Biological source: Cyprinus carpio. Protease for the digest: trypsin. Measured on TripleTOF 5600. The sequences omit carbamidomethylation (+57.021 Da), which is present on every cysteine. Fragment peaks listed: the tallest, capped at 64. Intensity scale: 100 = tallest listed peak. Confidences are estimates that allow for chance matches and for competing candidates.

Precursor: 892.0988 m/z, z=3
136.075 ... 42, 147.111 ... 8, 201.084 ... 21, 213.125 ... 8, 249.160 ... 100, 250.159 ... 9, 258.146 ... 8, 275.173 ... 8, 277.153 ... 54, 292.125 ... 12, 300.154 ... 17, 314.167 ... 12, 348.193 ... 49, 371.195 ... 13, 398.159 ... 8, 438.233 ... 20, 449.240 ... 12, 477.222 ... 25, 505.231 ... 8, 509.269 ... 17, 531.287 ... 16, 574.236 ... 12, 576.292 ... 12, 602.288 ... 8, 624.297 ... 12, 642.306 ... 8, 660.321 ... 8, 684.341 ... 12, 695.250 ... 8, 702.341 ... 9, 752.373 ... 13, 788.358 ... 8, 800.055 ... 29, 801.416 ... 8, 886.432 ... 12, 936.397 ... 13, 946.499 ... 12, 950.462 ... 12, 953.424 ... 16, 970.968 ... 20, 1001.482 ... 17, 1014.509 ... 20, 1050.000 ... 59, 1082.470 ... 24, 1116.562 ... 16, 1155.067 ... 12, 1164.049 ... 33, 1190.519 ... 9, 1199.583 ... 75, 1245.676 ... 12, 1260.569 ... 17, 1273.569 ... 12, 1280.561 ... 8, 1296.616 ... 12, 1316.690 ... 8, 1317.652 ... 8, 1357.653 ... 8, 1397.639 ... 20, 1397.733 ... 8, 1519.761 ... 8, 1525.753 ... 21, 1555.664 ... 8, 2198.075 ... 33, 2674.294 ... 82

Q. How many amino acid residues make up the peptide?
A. It contains 24 residues.

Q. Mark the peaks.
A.
- immonium Y, 136.075
- y1, 147.111
- a2, 249.160
- y2-NH3, 258.146
- y2, 275.173
- b2, 277.153
- internal-AEV, 300.154
- b3, 348.193
- y3, 438.233
- y8²⁺, 477.222
- y4, 509.269
- b5, 576.292
- y5, 624.297
- prec-NH3³⁺, 886.432
- y8-NH3, 936.397
- y8, 953.424
- y17²⁺, 970.968
- y19²⁺, 1050.000
- y9, 1082.470
- y21-H2O²⁺, 1155.067
- y21²⁺, 1164.049
- y22²⁺, 1199.583
- y11, 1296.616
- y12, 1397.639
- y13, 1525.753
- y20, 2198.075
- prec, 2674.294

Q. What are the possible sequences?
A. YLAEVASGDDKKTTIENSQDAYQK
Confidence: 0.99

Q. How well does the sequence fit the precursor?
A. Error in ppm: -0.9 (calculated m/z 892.0996).

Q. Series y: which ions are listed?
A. y1, y2, y3, y4, y5, y8, y9, y11, y12, y13, y17, y19, y20, y21 and y22.

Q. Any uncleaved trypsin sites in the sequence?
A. The missed-cleavage count is 2, with no cut after K11 and K12.